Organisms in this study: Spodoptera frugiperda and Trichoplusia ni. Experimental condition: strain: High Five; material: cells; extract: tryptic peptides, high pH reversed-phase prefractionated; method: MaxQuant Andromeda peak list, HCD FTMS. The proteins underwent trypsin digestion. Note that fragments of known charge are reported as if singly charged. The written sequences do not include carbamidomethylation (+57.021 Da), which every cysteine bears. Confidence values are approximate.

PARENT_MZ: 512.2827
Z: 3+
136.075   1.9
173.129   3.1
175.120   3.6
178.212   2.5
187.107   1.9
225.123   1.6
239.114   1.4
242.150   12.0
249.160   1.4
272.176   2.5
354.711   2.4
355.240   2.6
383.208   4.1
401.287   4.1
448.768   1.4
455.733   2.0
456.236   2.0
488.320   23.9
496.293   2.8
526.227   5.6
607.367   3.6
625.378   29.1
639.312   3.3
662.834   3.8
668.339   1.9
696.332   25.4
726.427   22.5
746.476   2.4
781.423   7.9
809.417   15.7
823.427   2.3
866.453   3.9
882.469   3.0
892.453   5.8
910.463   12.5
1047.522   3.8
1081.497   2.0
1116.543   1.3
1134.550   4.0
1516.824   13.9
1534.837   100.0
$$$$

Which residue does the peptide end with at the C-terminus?
R, that is, arginine.

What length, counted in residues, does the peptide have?
Residues: 13.

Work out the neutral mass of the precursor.
With 1.00728 as the proton mass, (m/z − 1.00728) × 3 = 1533.826 Da.

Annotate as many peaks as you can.
p 1534.837; y5 625.378; b6 696.332; y4 488.320; y6 726.427; b7 809.417; b8 910.463; a7 781.423; b8-18 892.453; b4 526.227; y3 401.287; b10 1134.550; b9 1047.522; y5-18 607.367; y1 175.120; b5 639.312; a8 882.469; y6-18^2+ 354.711; b8^2+ 13C 456.236; b8^2+ 455.733; a6 668.339; y8^2+ 448.768; int. TH 239.114; b10-18 1116.543

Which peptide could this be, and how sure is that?
(pyro)-QREELGITHSLIR
Confidence: high
Other possibilities: none in contention

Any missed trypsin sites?
1, after R2.

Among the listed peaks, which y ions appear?
y1, y3, y4, y5, y6 and y8.

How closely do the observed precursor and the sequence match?
From the calculated m/z, 512.2827, an error of 0.0 ppm follows.

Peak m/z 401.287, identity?
It is y3 at m/z 401.287: the last 3 residues (LIR), charge 1+.